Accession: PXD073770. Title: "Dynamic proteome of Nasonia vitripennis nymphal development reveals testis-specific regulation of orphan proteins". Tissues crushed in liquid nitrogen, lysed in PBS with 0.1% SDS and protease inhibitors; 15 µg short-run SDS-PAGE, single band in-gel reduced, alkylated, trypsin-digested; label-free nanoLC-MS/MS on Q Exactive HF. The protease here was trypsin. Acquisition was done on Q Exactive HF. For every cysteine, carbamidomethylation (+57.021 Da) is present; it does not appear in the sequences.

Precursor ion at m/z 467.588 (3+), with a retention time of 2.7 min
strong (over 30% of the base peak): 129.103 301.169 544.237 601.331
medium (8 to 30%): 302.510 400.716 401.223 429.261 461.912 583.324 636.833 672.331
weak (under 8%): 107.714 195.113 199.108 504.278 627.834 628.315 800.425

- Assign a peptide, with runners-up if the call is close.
  - KDQGDKKPTQQK (confidence 99%)

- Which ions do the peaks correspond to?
  601.33	y5
129.10	y1-H2O
301.17	y5^2
544.24	b5
672.33	b6
636.83	y11^2
429.26	y7^2
461.91	p-NH3^3
400.72	b7^2
583.32	y5-H2O
628.32	y11-NH3^2
199.11	internal PT
504.28	y4
800.43	b7

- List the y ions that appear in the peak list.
  y4, y5, y7 and y11.

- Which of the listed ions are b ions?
  b5, b6 and b7.

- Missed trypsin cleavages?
  Missed cleavage count: 2; located after K1 and K6.

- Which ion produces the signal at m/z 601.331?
  The peak at m/z 601.331 is assigned to y5, which represents the last 5 residues (PTQQK), charge 1+.